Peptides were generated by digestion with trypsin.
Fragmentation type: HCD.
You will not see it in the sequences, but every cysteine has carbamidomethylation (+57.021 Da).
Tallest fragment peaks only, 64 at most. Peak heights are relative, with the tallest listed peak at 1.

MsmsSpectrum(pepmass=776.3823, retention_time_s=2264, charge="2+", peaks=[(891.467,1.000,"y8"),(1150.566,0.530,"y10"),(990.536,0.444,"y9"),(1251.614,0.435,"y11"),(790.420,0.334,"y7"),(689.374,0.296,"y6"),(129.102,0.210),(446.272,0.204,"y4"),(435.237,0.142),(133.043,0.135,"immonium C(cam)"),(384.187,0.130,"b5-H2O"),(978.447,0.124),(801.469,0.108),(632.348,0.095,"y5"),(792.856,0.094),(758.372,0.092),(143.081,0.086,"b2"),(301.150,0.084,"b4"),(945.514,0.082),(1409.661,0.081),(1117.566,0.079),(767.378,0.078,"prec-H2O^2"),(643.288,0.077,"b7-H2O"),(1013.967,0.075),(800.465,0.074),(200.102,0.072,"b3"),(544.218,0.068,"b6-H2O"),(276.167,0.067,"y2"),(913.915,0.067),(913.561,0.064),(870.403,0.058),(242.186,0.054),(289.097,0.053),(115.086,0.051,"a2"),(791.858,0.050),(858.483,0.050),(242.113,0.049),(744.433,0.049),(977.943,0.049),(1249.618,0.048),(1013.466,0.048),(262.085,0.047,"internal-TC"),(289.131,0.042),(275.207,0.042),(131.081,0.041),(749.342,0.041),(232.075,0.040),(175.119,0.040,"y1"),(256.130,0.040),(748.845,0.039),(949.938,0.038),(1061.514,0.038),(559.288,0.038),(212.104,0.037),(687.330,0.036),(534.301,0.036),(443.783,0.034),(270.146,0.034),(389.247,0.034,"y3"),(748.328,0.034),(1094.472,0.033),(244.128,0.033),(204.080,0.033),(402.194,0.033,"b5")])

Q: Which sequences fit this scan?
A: AAGTTCVTTGWGLTR (near certain)

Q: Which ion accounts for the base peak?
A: m/z 891.467 is due to y8, that is, the last 8 residues (TTGWGLTR), charge 1+.

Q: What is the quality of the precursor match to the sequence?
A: The calculated m/z is 776.3828, so the error is -0.7 ppm.